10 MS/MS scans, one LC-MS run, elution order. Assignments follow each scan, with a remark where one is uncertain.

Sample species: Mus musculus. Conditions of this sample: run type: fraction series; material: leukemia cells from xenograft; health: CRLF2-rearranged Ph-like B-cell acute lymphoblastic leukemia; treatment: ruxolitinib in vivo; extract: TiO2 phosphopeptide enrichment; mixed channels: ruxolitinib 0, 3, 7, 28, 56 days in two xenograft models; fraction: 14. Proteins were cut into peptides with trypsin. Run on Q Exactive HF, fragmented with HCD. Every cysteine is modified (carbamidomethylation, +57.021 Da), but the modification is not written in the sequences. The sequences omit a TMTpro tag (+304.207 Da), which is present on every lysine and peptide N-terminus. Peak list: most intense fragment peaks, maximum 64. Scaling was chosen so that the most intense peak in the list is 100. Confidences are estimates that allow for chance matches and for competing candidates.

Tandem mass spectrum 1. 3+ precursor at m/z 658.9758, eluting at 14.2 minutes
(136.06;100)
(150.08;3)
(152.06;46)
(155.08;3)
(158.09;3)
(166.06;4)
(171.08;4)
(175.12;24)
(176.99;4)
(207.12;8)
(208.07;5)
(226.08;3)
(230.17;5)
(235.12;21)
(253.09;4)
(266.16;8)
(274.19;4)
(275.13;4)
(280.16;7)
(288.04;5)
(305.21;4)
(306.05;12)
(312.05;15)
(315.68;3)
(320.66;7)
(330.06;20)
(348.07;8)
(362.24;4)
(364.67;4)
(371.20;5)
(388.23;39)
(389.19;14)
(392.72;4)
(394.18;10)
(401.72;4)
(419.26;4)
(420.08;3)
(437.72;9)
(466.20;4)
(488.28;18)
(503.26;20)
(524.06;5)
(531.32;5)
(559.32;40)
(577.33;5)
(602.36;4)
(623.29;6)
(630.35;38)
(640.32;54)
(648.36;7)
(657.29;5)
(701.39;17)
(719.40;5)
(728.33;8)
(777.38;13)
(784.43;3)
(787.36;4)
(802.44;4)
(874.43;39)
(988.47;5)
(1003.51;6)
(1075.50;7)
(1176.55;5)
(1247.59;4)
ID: GGS(+79.97)AAATSNPHHDNVR (high)
Molecular formula: C71[13C]7H125N26[15N]2O30P | Mass error: +1.3 ppm | Bonds covered: 14 of 15 | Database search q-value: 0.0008
Annotated peaks: 158.09 is y1-NH3, 175.12 is y1, 207.12 is internal PH-CO, 235.12 is internal PH, 253.09 is internal HD, 274.19 is y2, 275.13 is internal HH, 305.21 is whole tag, 320.66 is y5++, 362.24 is b1, 371.20 is y3-NH3, 388.23 is y3, 389.19 is y6++, 419.26 is b2, 437.72 is y7++, 466.20 is internal HDNV, 488.28 is b3-H3PO4, 503.26 is y4, 559.32 is b4-H3PO4, 623.29 is y5-NH3, 630.35 is b5-H3PO4, 640.32 is y5, 657.29 is b4, 701.39 is b6-H3PO4, 728.33 is b5, 777.38 is y6, 802.44 is b7-H3PO4, 874.43 is y7, 988.47 is y8, 1003.51 is b9-H3PO4, 1075.50 is y9, 1176.55 is y10, 1247.59 is y11

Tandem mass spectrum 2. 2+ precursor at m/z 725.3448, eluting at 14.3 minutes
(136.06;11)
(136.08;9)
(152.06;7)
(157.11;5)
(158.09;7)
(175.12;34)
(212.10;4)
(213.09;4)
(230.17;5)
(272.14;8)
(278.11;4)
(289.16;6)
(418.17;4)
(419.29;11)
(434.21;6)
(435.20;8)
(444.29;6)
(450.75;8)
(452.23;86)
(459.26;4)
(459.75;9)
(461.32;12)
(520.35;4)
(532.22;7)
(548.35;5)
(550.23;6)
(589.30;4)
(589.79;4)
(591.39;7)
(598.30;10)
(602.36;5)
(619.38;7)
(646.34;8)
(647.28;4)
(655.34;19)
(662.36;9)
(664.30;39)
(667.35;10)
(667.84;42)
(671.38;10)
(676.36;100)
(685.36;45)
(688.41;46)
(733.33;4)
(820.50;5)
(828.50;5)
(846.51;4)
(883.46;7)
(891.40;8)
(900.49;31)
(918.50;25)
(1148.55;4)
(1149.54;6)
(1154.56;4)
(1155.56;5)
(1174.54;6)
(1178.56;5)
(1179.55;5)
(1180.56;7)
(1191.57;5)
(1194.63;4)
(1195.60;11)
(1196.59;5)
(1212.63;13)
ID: RSAS(+79.97)PDYNR (high)
Molecular formula: C51[13C]7H94N17[15N]2O22P | Mass error: +1.1 ppm | Bonds covered: 7 of 8
Annotated peaks: 136.08 is Y immonium, 157.11 is y1-H2O, 158.09 is y1-NH3, 175.12 is y1, 213.09 is internal PD, 272.14 is y2-NH3, 278.11 is internal YN, 289.16 is y2, 434.21 is y3-H2O, 435.20 is y3-NH3, 450.75 is b6-H3PO4++, 452.23 is y3, 461.32 is b1, 520.35 is a2, 548.35 is b2, 550.23 is y4-NH3, 589.30 is b8-H3PO4++, 591.39 is a3, 602.36 is b3-NH3, 619.38 is b3, 647.28 is y5-NH3, 664.30 is y5, 676.36 is p-H3PO4++, 688.41 is b4-H3PO4, 733.33 is y6-H3PO4, 891.40 is y8-H3PO4, 900.49 is b6-H3PO4

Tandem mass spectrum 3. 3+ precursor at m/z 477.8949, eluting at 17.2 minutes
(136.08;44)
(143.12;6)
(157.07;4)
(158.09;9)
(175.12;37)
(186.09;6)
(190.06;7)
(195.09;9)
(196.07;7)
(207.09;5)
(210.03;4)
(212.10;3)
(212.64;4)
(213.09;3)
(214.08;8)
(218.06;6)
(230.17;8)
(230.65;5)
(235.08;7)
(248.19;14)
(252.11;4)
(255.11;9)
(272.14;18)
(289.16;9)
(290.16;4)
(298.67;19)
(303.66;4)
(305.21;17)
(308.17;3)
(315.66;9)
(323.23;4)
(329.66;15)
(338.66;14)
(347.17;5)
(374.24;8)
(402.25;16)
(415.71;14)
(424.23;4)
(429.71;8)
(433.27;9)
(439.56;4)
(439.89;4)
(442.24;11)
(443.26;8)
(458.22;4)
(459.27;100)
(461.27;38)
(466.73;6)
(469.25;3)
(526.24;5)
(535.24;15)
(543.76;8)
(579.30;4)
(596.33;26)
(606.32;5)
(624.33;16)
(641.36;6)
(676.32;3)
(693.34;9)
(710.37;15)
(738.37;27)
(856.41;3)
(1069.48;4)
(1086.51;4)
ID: S(+79.97)SYNHGLNR (medium); else SS(+79.97)YNHGLNR (very low)
The site of the modification is ambiguous.
Annotated peaks (top candidate): 136.08 is Y immonium, 158.09 is y1-NH3, 175.12 is y1, 195.09 is internal HG, 252.11 is internal NH, 272.14 is y2-NH3, 289.16 is y2, 298.67 is y5++, 305.21 is whole tag, 308.17 is internal HGL, 347.17 is y6-NH3++, 402.25 is y3, 442.24 is y4-NH3, 459.27 is y4, 461.27 is b2-H3PO4, 466.73 is b6-H3PO4++, 579.30 is y5-NH3, 596.33 is y5, 624.33 is b3-H3PO4, 693.34 is y6-NH3, 710.37 is y6, 738.37 is b4-H3PO4, 856.41 is y7-NH3

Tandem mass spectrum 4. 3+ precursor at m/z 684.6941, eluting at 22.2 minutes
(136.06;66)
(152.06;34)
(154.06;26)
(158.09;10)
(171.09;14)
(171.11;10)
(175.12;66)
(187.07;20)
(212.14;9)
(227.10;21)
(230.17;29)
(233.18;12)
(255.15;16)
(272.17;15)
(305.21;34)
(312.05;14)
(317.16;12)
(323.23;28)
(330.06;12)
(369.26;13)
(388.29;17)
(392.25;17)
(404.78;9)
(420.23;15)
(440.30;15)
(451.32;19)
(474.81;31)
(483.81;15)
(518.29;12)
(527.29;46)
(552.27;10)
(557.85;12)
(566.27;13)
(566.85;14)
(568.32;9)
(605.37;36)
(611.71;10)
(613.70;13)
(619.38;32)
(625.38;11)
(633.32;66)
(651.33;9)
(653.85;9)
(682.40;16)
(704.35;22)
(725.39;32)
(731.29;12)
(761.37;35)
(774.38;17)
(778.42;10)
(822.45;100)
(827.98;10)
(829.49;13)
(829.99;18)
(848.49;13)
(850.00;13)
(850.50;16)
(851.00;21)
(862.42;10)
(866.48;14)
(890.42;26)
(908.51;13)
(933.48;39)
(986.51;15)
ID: KAAS(+79.97)PS(+79.97)PQSVRR (low); else KAAS(+79.97)PSPQS(+79.97)VRR (low); else KAASPS(+79.97)PQS(+79.97)VRR (very low)
The site of the modification is ambiguous.
Annotated peaks (top candidate): 158.09 is y1-NH3, 175.12 is y1, 305.21 is whole tag, 369.26 is b1++, 404.78 is b2++, 440.30 is b3++, 474.81 is b4-H3PO4++, 704.35 is b7++, 908.51 is y8-H3PO4

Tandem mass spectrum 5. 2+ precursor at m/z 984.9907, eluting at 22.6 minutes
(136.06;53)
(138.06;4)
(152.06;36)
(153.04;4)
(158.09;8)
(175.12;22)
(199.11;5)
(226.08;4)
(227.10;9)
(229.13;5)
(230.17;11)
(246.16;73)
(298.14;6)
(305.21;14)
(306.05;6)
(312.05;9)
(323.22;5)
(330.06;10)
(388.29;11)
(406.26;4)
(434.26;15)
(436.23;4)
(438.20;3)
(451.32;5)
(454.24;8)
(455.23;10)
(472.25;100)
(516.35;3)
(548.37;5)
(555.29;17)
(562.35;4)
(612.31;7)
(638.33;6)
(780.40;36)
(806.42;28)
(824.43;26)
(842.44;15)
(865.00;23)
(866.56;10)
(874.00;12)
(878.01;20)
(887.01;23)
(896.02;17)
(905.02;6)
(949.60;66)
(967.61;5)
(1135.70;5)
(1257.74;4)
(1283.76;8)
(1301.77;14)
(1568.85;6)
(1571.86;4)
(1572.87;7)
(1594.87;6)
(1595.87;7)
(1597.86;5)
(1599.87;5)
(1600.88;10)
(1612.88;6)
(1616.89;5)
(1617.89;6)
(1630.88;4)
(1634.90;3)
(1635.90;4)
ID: EKTPAT(+79.97)T(+79.97)PEAR (low); else EKT(+79.97)PATT(+79.97)PEAR (low)
The site of the modification is ambiguous.
Annotated peaks (top candidate): 158.09 is y1-NH3, 175.12 is y1, 229.13 is y2-NH3, 246.16 is y2, 298.14 is internal PEA, 305.21 is whole tag, 406.26 is a1, 434.26 is b1, 454.24 is y4-H2O, 455.23 is y4-NH3, 472.25 is y4, 555.29 is y5-H3PO4, 866.56 is b2, 949.60 is b3-H2O, 967.61 is b3, 1135.70 is b5

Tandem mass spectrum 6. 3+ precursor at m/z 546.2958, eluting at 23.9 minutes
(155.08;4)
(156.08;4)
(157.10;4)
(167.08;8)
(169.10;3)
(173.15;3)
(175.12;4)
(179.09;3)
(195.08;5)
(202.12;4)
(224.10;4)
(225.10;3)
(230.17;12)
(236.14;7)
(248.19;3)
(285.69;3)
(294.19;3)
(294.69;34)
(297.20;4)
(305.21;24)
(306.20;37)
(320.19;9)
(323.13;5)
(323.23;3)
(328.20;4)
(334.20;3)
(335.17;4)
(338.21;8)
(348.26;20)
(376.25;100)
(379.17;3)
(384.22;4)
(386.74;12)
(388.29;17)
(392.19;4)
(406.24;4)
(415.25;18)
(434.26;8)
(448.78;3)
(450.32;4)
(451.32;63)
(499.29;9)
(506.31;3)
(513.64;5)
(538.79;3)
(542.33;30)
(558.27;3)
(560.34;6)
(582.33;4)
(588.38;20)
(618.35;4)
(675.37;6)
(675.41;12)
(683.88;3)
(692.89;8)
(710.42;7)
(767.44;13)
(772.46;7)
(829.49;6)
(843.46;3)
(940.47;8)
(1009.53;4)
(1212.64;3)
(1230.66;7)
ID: APS(+79.97)PAGPSHK (high)
Molecular formula: C57[13C]14H116N15[15N]4O22P | Mass error: +1.5 ppm | Bonds covered: 7 of 9 | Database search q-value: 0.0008
Annotated peaks: 155.08 is internal GP, 169.10 is internal PA, 225.10 is internal SH, 294.69 is y2++, 305.21 is whole tag, 338.21 is y3++, 348.26 is a1, 376.25 is b1, 379.17 is internal GPSH, 386.74 is y4++, 406.24 is y5-H2O++, 415.25 is y5++, 451.32 is y1, 499.29 is y7++, 513.64 is p-H3PO4+++, 542.33 is b3-H3PO4, 582.33 is y9-H3PO4++, 588.38 is y2, 675.41 is y3, 710.42 is b5-H3PO4, 767.44 is b6-H3PO4, 772.46 is y4, 829.49 is y5

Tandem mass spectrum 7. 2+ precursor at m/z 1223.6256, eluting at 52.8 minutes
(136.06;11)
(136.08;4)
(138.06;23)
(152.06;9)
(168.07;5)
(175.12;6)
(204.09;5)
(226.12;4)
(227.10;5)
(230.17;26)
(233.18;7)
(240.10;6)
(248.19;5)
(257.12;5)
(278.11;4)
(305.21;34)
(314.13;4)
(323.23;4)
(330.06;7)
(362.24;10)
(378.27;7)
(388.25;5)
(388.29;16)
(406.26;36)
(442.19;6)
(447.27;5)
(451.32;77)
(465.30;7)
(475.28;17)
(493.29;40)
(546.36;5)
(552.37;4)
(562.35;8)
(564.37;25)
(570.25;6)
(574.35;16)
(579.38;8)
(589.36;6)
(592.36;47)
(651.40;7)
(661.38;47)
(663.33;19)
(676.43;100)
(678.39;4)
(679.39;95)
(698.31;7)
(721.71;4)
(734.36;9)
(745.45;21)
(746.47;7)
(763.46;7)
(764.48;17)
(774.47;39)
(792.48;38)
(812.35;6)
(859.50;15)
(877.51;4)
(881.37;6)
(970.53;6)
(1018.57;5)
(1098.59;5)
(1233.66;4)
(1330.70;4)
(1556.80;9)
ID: TSVSLPESQQQNS(+79.97)PQK (fairly high); else TSVSLPES(+79.97)QQQNSPQK (very low)
The site of the modification is ambiguous.
Molecular formula: C88[13C]14H171N24[15N]4O38P | Mass error: -1.3 ppm | Bonds covered: 10 of 15 | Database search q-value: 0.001
Annotated peaks (top candidate): 226.12 is internal PQ, 227.10 is internal PE, 257.12 is internal QQ, 305.21 is whole tag, 314.13 is internal PES, 378.27 is a1, 406.26 is b1, 442.19 is internal PESQ, 451.32 is y1, 465.30 is a2, 475.28 is b2-H2O, 493.29 is b2, 562.35 is y2-NH3, 564.37 is a3, 570.25 is internal PESQQ, 574.35 is b3-H2O, 579.38 is y2, 592.36 is b3, 651.40 is a4, 661.38 is b4-H2O, 676.43 is y3, 679.39 is b4, 698.31 is internal PESQQQ, 745.45 is y4-H3PO4, 764.48 is a5, 774.47 is b5-H2O, 792.48 is b5, 859.50 is y5-H3PO4, 1018.57 is b7, 1233.66 is b9, 1330.70 is y9-H3PO4, 1556.80 is y11-H3PO4

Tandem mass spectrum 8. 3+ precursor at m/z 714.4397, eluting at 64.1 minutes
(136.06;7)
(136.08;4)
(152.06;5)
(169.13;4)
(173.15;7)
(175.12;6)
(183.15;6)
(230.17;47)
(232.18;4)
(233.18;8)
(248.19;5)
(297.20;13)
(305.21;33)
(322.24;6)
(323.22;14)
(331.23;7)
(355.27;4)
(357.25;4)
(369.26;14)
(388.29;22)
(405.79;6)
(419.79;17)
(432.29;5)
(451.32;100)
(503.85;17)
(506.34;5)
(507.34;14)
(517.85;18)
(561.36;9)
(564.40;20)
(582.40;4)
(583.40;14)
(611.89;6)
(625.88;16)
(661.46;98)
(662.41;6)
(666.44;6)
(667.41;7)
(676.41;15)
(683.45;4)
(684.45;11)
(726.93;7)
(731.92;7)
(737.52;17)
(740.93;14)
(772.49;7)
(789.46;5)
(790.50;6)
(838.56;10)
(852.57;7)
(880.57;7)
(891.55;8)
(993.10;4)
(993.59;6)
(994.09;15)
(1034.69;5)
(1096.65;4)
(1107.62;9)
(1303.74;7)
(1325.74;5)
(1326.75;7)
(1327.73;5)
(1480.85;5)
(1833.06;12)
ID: KTPVSETEPLK (high)
Molecular formula: C78[13C]21H168N16[15N]6O28 | Mass error: +2.2 ppm | Bonds covered: 9 of 10 | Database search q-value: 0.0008
Annotated peaks: 305.21 is whole tag, 331.23 is y3++, 369.26 is b1++, 419.79 is b2++, 451.32 is y1, 517.85 is b4++, 561.36 is b5++, 564.40 is y2, 625.88 is b6++, 661.46 is y3, 667.41 is b7-H2O++, 676.41 is b7++, 731.92 is b8-H2O++, 737.52 is b1, 740.93 is b8++, 772.49 is y4-H2O, 789.46 is b9++, 790.50 is y4, 838.56 is b2, 891.55 is y5, 1034.69 is b4, 1107.62 is y7, 1303.74 is y9, 1480.85 is b8

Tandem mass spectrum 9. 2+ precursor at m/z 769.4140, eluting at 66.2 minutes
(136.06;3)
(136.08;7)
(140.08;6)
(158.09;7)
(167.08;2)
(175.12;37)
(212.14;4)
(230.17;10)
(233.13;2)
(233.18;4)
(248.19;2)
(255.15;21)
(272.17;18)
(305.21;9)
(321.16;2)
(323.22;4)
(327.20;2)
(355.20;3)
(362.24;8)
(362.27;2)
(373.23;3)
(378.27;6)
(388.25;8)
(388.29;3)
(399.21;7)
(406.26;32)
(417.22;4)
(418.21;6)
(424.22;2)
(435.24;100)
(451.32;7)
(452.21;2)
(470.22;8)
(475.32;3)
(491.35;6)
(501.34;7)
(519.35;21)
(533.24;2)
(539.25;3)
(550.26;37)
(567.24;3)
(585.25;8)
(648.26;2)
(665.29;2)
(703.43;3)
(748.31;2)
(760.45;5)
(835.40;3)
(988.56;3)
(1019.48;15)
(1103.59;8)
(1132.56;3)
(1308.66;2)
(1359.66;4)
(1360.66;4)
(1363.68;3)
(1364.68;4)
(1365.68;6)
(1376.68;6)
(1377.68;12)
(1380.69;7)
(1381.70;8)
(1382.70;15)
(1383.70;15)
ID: TLPSGLDDYPR (high)
Molecular formula: C62[13C]7H109N15[15N]2O22 | Mass error: +1.7 ppm | Bonds covered: 9 of 10 | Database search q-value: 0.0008
Annotated peaks: 136.08 is Y immonium, 158.09 is y1-NH3, 175.12 is y1, 255.15 is y2-NH3, 272.17 is y2, 305.21 is whole tag, 355.20 is internal LPSG, 378.27 is a1, 406.26 is b1, 417.22 is y3-H2O, 435.24 is y3, 470.22 is internal PSGLD, 491.35 is a2, 501.34 is b2-H2O, 519.35 is b2, 533.24 is y4-NH3, 550.26 is y4, 585.25 is internal PSGLDD, 648.26 is y5-NH3, 665.29 is y5, 703.43 is b4, 760.45 is b5, 835.40 is y7, 988.56 is b7, 1019.48 is y9, 1103.59 is b8, 1132.56 is y10

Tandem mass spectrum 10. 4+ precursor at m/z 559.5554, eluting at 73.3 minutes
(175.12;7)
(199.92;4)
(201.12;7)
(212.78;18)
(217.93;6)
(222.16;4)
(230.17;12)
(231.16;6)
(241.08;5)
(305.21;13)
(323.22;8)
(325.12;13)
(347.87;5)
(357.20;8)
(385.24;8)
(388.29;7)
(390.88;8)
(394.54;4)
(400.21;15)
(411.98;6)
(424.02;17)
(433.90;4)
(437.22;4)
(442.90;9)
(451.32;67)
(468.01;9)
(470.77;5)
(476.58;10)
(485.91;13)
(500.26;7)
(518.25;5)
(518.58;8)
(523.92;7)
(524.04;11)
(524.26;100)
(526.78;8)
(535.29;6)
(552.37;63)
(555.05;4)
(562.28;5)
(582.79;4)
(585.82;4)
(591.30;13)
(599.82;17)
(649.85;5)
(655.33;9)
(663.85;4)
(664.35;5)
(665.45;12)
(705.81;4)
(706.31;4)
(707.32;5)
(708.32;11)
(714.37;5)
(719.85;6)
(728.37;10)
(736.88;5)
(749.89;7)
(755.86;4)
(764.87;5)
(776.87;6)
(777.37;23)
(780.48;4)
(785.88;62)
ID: RGHREEEQEDLTK (high)
Molecular formula: C81[13C]14H157N25[15N]4O32 | Mass error: +1.1 ppm | Bonds covered: 9 of 12 | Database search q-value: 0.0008
Annotated peaks: 231.16 is b1++, 305.21 is whole tag, 357.20 is b6+++, 400.21 is b7+++, 442.90 is b8+++, 451.32 is y1, 470.77 is b5++, 485.91 is b9+++, 524.26 is b10+++, 526.78 is b6-NH3++, 535.29 is b6++, 552.37 is y2, 555.05 is p-H2O++++, 591.30 is b7-NH3++, 599.82 is b7++, 655.33 is b8-NH3++, 663.85 is b8++, 664.35 is b8++ isotope, 665.45 is y3, 719.85 is b9-NH3++, 728.37 is b9++, 776.87 is b10-H2O++, 777.37 is b10-NH3++, 780.48 is y4, 785.88 is b10++